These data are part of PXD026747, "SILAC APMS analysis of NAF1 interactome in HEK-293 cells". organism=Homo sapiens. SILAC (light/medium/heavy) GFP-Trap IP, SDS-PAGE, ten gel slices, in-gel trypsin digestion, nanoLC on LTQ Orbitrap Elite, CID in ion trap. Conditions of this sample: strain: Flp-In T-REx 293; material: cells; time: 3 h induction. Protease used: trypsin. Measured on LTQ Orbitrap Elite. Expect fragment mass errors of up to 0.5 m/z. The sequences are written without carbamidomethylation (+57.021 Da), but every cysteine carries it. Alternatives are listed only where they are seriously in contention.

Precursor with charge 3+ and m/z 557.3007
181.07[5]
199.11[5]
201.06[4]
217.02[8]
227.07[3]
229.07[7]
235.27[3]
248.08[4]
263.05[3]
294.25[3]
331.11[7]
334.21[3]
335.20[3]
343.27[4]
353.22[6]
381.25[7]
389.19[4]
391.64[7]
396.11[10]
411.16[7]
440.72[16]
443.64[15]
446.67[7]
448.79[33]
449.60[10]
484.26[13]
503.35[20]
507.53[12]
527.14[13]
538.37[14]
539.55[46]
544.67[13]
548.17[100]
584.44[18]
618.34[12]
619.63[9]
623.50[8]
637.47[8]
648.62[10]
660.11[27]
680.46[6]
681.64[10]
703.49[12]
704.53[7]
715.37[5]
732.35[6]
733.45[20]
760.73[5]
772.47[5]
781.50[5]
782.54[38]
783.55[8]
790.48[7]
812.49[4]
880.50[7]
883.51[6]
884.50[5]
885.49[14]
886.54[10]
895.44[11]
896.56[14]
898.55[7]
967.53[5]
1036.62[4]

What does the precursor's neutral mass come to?
1668.880 Da, found by subtracting 1.00728 from the m/z and multiplying the difference by 3.

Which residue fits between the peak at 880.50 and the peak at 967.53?
For a gap of 87.03, the match is serine (S), with residue mass 87.03.

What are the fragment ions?
b8++: 396.11
y8++: 440.72
y9++: 484.26
y5 or b5: 503.35
b10++: 527.14
y11++ or b11++: 584.44
y6: 618.34
b13++: 681.64
b7: 703.49
y7-H2O: 715.37
y7: 733.45
b8-H2O: 772.47
b8: 790.48
y8: 880.50
y9: 967.53

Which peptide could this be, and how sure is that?
LK[Label:2H(4)]GEATVSFDDPPSAK[Label:2H(4)] (prob. 99%)

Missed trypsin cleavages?
There are none.